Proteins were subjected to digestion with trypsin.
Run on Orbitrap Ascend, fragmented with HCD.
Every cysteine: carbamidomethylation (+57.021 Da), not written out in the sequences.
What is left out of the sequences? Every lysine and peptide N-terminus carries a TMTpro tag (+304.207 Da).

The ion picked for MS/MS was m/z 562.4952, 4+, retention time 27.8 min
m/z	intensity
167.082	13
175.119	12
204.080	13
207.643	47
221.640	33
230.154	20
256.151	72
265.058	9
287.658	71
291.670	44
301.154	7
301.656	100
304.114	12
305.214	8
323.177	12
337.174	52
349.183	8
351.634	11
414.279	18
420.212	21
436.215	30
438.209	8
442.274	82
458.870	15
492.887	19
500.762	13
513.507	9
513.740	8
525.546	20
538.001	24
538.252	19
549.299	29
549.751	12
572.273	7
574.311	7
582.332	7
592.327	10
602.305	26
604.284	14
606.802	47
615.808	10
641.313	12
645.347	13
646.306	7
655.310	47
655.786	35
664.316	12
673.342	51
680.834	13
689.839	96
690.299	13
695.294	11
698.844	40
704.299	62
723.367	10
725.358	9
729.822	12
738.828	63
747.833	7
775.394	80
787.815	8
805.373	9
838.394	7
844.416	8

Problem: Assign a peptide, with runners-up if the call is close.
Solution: HCAPS(+79.97)PDRS(+79.97)PELSSSR
P(correct): 99%
Not ruled out: none

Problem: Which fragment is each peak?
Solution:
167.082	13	n/a
175.119	12	y1
204.080	13	n/a
207.643	47	n/a
221.640	33	b1 2+
230.154	20	n/a
256.151	72	n/a
265.058	9	int. PS(+79.97)
287.658	71	n/a
291.670	44	n/a
301.154	7	n/a
301.656	100	b2 2+
304.114	12	n/a
305.214	8	cleaved tag
323.177	12	n/a
337.174	52	b3 2+
349.183	8	y3
351.634	11	n/a
414.279	18	a1
420.212	21	b5-H3PO4 2+
436.215	30	y4
438.209	8	n/a
442.274	82	b1
458.870	15	n/a
492.887	19	n/a
500.762	13	y9-H3PO4 2+
513.507	9	n/a
513.740	8	n/a
525.546	20	y13 3+
538.001	24	prec-H3PO4 4+
538.252	19	prec-H3PO4 4+ isotope
549.299	29	y5
549.751	12	y9 2+
572.273	7	n/a
574.311	7	a2
582.332	7	n/a
592.327	10	n/a
602.305	26	b2
604.284	14	n/a
606.802	47	y11-H3PO4 2+
615.808	10	n/a
641.313	12	n/a
645.347	13	a3
646.306	7	n/a
655.310	47	n/a
655.786	35	y11 2+
664.316	12	n/a
673.342	51	b3
680.834	13	n/a
689.839	96	n/a
690.299	13	y12-H3PO4 2+
695.294	11	n/a
698.844	40	n/a
704.299	62	n/a
723.367	10	n/a
725.358	9	n/a
729.822	12	n/a
738.828	63	y13-H3PO4 2+
747.833	7	n/a
775.394	80	y7
787.815	8	y13 2+
805.373	9	n/a
838.394	7	n/a
844.416	8	y8-H3PO4

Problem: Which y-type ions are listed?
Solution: y1, y3, y4, y5, y7, y9, y11 and y13.